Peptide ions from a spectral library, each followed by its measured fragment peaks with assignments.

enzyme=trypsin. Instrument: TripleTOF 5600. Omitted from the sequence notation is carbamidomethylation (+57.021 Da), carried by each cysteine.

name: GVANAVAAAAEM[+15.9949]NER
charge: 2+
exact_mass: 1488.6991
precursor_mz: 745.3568
mz_values: [110.073, 147.112, 186.086, 214.110, 217.075, 240.130, 248.073, 256.165, 257.126, 297.150, 311.168, 314.154, 325.152, 332.108, 368.178, 396.190, 413.166, 413.215, 439.227, 467.264, 495.265, 498.257, 513.254, 539.231, 566.294, 580.287, 654.370, 694.290, 701.316, 725.380, 736.858, 765.311, 772.362, 796.440, 803.396, 836.354, 843.401, 852.884, 889.381, 890.458, 907.393, 914.437, 971.448, 978.430, 979.448, 1013.501, 1077.511, 1084.538, 1141.539, 1142.487, 1148.518, 1159.524, 1160.485, 1177.509, 1186.549, 1206.561, 1262.603, 1300.569, 1314.628, 1333.589, 1344.590, 1523.722, 1570.698, 1703.773]
intensity_values: [9, 6, 6, 6, 6, 6, 8, 6, 6, 8, 17, 9, 9, 10, 9, 28, 13, 21, 9, 23, 23, 11, 8, 6, 21, 9, 17, 15, 21, 13, 3, 40, 15, 9, 8, 51, 29, 4, 8, 6, 44, 42, 6, 100, 15, 36, 35, 11, 4, 4, 19, 6, 4, 4, 4, 4, 6, 4, 4, 4, 4, 4, 4, 22]
label: [null, null, "AN internal", null, null, null, null, null, "ANA internal", null, null, null, "b4-NH3", null, null, "b5-NH3", null, "b5", null, null, "b6-NH3", null, null, null, "b7-NH3", null, null, "y5", "y6-CH4SO", "b9", "precursor-NH3++", "y6", "y7-CH4SO", "b10", null, "y7", null, null, "y8-H2O", null, "y8", "y9-CH4SO", null, "y9", null, "y10-CH4SO", "y10", "y11-CH4SO", null, null, "y11", null, null, null, "b13", null, "y12", null, null, null, null, null, null, null]
Match confidence: 99%

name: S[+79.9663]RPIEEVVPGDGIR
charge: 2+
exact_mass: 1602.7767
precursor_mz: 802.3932
mz_values: [110.072, 129.103, 136.077, 175.120, 226.127, 304.027, 324.103, 345.224, 409.064, 419.246, 457.238, 469.235, 481.078, 482.090, 554.114, 554.160, 554.292, 597.286, 614.326, 667.364, 677.317, 678.334, 694.344, 713.398, 718.903, 753.407, 793.350, 793.398, 812.468, 864.464, 892.472, 941.501, 990.470, 1070.544, 1092.565, 1161.586, 1218.616, 1259.586, 1280.689]
intensity_values: [2, 1, 1, 3, 2, 1, 3, 14, 1, 1, 1, 1, 2, 1, 1, 2, 2, 1, 3, 1, 1, 1, 1, 2, 2, 100, 1, 2, 1, 2, 4, 2, 2, 3, 1, 10, 1, 2, 12]
label: [null, null, null, "y1", "b2-H3PO4", null, "b2", "y3", null, null, null, "PIEE internal", null, null, null, null, null, null, "y6", "PIEEVV internal", null, null, "b6-H3PO4", "y7", "y13++", "precursor-H3PO4++", null, "precursor-H2O++", "y8", null, "b8-H3PO4", "y9", "b8", "y10", null, "b11-H3PO4", "b12-H3PO4", "b11", "y12"]
Match confidence: 99%